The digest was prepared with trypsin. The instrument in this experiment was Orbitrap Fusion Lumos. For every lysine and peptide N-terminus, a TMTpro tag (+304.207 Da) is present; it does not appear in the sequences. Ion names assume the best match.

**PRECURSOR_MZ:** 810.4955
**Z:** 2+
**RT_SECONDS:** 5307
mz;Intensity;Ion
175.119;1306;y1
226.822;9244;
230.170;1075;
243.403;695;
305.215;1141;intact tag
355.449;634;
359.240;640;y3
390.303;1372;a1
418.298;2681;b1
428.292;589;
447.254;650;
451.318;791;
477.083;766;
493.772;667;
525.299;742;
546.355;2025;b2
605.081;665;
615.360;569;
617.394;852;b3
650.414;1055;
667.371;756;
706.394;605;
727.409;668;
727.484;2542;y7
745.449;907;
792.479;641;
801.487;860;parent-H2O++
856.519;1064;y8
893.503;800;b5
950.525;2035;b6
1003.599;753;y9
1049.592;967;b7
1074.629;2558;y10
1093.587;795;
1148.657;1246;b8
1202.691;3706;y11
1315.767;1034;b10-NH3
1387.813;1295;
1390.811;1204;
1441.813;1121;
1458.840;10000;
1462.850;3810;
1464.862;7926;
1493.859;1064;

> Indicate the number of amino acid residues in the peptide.
It has 12 residues.

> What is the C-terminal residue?
It is arginine (R).

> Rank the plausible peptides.
LQAFEGVVIAIR - 99%

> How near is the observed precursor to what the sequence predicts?
Theoretical m/z 810.4938; mass error +2.1 ppm.

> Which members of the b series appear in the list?
b1, b2, b3, b5, b6, b7 and b8.